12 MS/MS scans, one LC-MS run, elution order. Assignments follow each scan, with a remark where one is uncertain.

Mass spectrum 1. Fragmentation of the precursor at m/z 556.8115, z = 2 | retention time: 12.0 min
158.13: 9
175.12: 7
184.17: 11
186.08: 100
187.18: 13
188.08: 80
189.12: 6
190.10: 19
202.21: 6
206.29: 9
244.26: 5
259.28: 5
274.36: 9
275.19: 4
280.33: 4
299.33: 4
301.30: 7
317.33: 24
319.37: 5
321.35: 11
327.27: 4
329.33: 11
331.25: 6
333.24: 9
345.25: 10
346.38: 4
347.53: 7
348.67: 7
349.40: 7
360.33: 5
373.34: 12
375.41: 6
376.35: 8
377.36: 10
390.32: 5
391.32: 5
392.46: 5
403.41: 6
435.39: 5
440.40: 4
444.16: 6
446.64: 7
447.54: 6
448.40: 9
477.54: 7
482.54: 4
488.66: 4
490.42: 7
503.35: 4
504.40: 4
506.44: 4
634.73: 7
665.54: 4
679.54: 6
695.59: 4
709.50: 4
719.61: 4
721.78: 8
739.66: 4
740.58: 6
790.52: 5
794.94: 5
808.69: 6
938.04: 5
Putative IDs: unassigned
Observed mass: 1111.608 Da

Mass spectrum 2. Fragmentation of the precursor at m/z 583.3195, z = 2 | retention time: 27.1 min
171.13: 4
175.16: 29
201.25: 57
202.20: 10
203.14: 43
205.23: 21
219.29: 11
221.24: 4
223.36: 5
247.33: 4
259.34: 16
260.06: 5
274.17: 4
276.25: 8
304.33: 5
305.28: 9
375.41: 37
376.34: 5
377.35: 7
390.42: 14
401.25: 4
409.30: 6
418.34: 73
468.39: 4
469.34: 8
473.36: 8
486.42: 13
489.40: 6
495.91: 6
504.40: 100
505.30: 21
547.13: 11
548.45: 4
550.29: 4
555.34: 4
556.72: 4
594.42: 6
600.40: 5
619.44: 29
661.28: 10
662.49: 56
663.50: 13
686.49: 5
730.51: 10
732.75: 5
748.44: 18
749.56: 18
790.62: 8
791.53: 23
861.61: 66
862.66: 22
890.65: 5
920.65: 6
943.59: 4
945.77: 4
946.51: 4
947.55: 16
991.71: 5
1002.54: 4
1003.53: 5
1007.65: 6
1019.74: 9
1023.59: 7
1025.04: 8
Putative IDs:
1. (+304.21)-IEDEVTR (prob. 90%)
PTMs: an iTRAQ 8-plex tag on the N-terminus | Cleavages seen: 6 of 6 | Observed mass: 1164.624 Da | Order taken from the database: none
Peak annotations:
ion	m/z
y1	175.16
y2-NH3	259.34
y2	276.25
y3	375.41
y3 isotope	376.34
a1	390.42
b1	418.34
y4-H2O	486.42
y4	504.40
y4 isotope	505.30
y5	619.44
b3	662.49
b3 isotope	663.50
y6-H2O	730.51
y6	748.44
b4	791.53
b5	890.65
b6	991.71

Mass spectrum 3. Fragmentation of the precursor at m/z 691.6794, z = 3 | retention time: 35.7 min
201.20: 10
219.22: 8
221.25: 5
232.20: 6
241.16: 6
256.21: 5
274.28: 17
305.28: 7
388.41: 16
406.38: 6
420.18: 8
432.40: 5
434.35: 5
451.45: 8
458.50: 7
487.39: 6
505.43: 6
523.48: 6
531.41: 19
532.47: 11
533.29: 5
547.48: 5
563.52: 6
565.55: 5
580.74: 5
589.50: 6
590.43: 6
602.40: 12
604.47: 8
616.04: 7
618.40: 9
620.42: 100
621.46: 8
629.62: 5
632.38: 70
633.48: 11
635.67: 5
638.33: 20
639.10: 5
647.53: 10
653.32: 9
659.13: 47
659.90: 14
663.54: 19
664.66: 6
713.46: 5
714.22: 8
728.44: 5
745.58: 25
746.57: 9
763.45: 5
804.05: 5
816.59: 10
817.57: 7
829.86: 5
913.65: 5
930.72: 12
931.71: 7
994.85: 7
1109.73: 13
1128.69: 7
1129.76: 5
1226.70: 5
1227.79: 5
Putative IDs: no confident match
Observed mass: 2072.016 Da

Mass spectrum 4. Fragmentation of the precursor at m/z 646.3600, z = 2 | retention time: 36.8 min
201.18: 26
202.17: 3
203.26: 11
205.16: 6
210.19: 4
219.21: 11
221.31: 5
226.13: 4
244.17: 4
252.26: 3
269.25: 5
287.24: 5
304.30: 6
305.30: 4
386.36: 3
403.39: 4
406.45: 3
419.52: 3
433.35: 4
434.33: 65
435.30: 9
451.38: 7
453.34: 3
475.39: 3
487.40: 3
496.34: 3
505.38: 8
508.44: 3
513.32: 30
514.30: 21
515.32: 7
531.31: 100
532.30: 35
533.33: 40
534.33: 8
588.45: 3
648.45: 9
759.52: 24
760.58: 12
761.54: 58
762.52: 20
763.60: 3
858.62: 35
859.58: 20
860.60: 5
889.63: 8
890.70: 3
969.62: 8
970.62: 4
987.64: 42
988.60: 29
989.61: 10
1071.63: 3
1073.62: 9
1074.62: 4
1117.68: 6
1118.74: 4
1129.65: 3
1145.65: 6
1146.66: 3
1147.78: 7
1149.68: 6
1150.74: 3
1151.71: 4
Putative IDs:
1. (+304.21)-EVLDQVER (prob. 98%)
PTMs: an iTRAQ 8-plex tag on the N-terminus | Cleavages seen: 6 of 7 | Protein match: Proto-oncogene tyrosine-protein kinase Src (Src, Q9WUD9) | Location: 473-480 | Observed mass: 1290.705 Da | Order taken from the database: L3-D4
Peak annotations:
ion	m/z
y2-NH3	287.24
y2	304.30
y3-NH3	386.36
y3	403.39
a1	406.45
b1	434.33
b1 isotope	435.30
a2	505.38
y4	531.31
y4 isotope	532.30
b2	533.33
b2 isotope	534.33
y6	759.52
y6 isotope	760.58
b4	761.54
b4 isotope	762.52
y7	858.62
y7 isotope	859.58
b5	889.63
b5 isotope	890.70
b7	1117.68
b7 isotope	1118.74

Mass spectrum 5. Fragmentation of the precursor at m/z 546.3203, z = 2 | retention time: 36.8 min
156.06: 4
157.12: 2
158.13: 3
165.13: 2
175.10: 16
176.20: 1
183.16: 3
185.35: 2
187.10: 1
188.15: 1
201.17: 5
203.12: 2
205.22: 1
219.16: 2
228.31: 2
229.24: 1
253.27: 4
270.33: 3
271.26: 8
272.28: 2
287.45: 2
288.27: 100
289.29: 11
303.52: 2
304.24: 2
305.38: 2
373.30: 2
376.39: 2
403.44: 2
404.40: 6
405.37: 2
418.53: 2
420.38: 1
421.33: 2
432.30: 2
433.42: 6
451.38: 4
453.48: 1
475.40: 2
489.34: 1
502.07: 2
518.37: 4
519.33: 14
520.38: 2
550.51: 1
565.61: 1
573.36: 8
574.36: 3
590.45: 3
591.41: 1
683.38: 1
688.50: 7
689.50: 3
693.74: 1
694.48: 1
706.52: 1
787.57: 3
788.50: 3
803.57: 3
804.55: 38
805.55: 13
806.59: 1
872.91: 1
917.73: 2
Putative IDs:
1. (+304.21)-VDAVDLR (prob. 99%)
PTMs: an iTRAQ 8-plex tag on the N-terminus | Cleavages seen: 6 of 6 | Protein match: Zinc finger FYVE domain-containing protein 16 (Zfyve16, D4ADF6) | Location: 1380-1386 | Observed mass: 1090.626 Da | Order taken from the database: none
Peak annotations:
ion	m/z
y1-NH3	158.13
y1	175.10
y2-H2O	270.33
y2-NH3	271.26
y2	288.27
a1	376.39
y3	403.44
b1	404.40
b1 isotope	405.37
b2	519.33
b2 isotope	520.38
y5	573.36
y5 isotope	574.36
b3	590.45
b3 isotope	591.41
y6	688.50
b4	689.50
b5	804.55
b5 isotope	805.55

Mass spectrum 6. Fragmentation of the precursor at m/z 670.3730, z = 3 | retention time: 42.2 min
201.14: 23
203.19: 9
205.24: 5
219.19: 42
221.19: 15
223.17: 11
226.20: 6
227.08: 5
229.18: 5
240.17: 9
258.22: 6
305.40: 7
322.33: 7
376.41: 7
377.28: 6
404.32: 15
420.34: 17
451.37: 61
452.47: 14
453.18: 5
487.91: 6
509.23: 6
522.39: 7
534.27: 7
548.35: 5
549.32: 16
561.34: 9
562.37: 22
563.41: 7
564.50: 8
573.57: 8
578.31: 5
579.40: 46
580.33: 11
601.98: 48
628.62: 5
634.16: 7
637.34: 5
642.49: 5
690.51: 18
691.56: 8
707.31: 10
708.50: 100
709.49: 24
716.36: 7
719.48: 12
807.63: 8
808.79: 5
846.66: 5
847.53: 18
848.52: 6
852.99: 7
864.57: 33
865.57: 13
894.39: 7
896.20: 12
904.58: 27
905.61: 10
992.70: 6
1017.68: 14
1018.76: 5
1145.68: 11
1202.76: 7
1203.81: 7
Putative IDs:
1. (+304.21)-DELGQGLQGVEQK(+304.21) (prob. 99%)
PTMs: an iTRAQ 8-plex tag on the N-terminus and an iTRAQ 8-plex tag on K13 | Cleavages seen: 11 of 12 | Protein match: Cytoskeleton-associated protein 4 (Ckap4, D3ZH41) | Location: 128-140 | Observed mass: 2008.097 Da | Order taken from the database: L3-G4
Peak annotations:
ion	m/z
y1++	226.20
y4++	404.32
b1	420.34
y1	451.37
y1 isotope	452.47
y6-H2O++	487.91
b2	549.32
y2-H2O	561.34
y2-NH3	562.37
y2-NH3 isotope	563.41
b8-H2O++	564.50
y2	579.40
y2 isotope	580.33
b9++	601.98
b10-H2O++	642.49
y3-H2O	690.51
y3-H2O isotope	691.56
y3	708.50
y3 isotope	709.49
b4	719.48
y4	807.63
y4 isotope	808.79
y5-H2O	846.66
b5	847.53
b5 isotope	848.52
y5	864.57
y5 isotope	865.57
b6	904.58
b6 isotope	905.61
y6	992.70
b7	1017.68
b7 isotope	1018.76
b8	1145.68
b9	1202.76

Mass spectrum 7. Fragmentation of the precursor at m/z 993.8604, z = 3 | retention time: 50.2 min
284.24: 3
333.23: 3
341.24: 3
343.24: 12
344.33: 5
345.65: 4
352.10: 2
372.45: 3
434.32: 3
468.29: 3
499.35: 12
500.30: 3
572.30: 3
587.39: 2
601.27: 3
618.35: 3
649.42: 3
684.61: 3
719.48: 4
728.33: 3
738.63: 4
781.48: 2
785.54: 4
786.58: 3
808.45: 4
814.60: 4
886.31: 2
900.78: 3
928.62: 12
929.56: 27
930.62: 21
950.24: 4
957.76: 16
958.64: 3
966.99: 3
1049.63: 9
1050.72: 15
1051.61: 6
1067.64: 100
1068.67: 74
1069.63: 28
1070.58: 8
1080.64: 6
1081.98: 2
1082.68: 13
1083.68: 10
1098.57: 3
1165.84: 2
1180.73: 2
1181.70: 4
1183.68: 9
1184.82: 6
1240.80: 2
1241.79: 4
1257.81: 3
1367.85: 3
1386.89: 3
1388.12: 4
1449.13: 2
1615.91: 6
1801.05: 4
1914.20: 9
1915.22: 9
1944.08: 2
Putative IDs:
1. (+304.21)-AC(+57.02)LLGM(+15.99)GGTSSLQALESRTQVPRAR (prob. 45%)
Observed mass: 2978.559 Da
Peak annotations:
ion	m/z
y4	499.35
y4 isotope	500.30
b3	649.42
b8	1080.64
b23++	1367.85

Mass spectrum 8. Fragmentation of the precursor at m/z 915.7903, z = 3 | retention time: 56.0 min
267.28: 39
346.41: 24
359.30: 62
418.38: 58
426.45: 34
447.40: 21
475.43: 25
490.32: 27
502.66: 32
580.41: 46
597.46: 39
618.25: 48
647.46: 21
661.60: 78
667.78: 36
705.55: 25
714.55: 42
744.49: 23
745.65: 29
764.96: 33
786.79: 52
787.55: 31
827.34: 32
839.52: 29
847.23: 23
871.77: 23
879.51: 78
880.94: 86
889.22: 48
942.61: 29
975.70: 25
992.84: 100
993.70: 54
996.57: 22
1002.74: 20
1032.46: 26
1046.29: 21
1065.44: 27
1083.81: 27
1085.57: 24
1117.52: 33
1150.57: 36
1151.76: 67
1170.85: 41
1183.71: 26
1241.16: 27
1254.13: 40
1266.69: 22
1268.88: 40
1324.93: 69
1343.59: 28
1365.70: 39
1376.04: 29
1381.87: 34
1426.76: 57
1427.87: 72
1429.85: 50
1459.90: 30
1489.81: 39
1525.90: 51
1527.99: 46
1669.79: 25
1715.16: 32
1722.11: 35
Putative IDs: not identified
Observed mass: 2744.349 Da

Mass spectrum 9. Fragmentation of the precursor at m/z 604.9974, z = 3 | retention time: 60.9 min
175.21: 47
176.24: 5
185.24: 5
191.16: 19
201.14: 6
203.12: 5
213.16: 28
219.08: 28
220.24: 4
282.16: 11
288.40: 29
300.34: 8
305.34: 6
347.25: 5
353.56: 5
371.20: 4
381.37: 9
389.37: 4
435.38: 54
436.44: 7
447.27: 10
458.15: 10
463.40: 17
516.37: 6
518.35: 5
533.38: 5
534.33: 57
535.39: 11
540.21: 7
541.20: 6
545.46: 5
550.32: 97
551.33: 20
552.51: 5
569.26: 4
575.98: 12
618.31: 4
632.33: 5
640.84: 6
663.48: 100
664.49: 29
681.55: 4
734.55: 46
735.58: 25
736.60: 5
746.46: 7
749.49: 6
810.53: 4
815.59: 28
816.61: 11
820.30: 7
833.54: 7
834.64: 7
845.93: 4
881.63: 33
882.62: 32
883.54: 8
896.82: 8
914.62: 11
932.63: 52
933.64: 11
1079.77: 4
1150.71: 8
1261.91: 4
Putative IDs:
1. (+304.21)-GTAPDSVFALDFLR (prob. 99%)
PTMs: an iTRAQ 8-plex tag on the N-terminus | Cleavages seen: 10 of 13 | Observed mass: 1811.970 Da | Order taken from the database: G1-T2, A3-D5
Peak annotations:
ion	m/z
y1	175.21
y2	288.40
y3	435.38
y3 isotope	436.44
b2	463.40
b3-H2O	516.37
y4-NH3	533.38
b3 or y9++	534.33
y4	550.32
y4 isotope	551.33
b9++	575.98
y5	663.48
y5 isotope	664.49
y6	734.55
y6 isotope	735.58
b5	746.46
b6-H2O	815.59
b6-H2O isotope	816.61
b6	833.54
y7	881.63
b7-H2O	914.62
b7	932.63
b7 isotope	933.64
b8	1079.77
b9	1150.71

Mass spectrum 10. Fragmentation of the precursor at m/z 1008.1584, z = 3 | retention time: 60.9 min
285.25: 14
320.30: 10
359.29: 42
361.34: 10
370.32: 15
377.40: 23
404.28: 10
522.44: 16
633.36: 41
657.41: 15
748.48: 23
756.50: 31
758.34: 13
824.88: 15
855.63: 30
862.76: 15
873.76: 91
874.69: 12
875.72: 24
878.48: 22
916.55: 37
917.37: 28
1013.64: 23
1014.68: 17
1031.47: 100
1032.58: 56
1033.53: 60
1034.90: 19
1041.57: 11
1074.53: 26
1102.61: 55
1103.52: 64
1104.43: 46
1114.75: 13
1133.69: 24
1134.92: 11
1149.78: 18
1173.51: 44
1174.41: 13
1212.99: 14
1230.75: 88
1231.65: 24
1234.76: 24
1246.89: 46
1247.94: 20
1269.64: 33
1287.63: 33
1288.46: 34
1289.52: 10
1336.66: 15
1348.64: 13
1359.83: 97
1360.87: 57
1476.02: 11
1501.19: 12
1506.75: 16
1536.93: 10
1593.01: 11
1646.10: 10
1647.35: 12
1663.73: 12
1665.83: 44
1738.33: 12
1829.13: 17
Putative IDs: unknown
Observed mass: 3021.453 Da

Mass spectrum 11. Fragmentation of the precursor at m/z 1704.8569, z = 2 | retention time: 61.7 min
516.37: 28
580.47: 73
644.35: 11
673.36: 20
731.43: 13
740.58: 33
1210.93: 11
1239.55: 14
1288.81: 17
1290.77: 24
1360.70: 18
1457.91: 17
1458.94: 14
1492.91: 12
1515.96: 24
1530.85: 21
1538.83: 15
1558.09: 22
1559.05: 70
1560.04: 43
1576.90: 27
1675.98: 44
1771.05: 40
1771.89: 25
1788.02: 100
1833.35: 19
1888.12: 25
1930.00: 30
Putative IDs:
1. (+304.21)-M(+15.99)GVEAVM(+15.99)ALLEGTPDTPAC(+57.02)VVSLSGNQAVR (prob. 60%)
Observed mass: 3407.699 Da
Peak annotations:
ion	m/z
a3	580.47
y6	644.35
y7	731.43
a9	1210.93
y13	1360.70
y14	1457.91
y14 isotope	1458.94
y15	1559.05
y15 isotope	1560.04
y17	1771.05
y17 isotope	1771.89

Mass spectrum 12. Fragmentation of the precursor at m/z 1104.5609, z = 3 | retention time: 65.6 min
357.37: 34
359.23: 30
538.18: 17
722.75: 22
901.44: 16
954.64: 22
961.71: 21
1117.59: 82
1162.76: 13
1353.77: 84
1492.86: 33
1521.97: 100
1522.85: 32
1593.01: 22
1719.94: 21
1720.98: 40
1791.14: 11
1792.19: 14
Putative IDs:
1. (+304.21)-LM(+15.99)EPYYFVEVQAPADC(+57.02)VSAVYTVLAR (prob. 90%)
PTMs: an iTRAQ 8-plex tag on the N-terminus, oxidation on M2 and carbamidomethylation on C16 | Cleavages seen: 8 of 25 | Protein match: 116 kDa U5 small nuclear ribonucleoprotein component (Eftud2, F1LM66) | Location: 824-849 | Observed mass: 3310.661 Da | Order taken from the database: L1-Y5, Y6-E9, P13-A14, D15-V20, Y21-V23, L24-R26
Peak annotations:
ion	m/z
y3	359.23
y6	722.75
y17-H2O++	901.44
b5	954.64
y9-H2O	961.71
b6 or b16++	1117.59
y12	1353.77
b9	1492.86
y14	1521.97
y14 isotope	1522.85
y15	1593.01
b11	1719.94
y16	1720.98
b12	1791.14
b12 isotope	1792.19

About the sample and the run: Taxon: Rattus rattus. Experimental condition: material: INS-1E insulinoma cells; strain: INS-1E. Proteins were proteolysed with trypsin. Peptides were fragmented with CID and the spectra were recorded on LTQ Orbitrap Velos. Fragment m/z values are accurate only to about 0.5.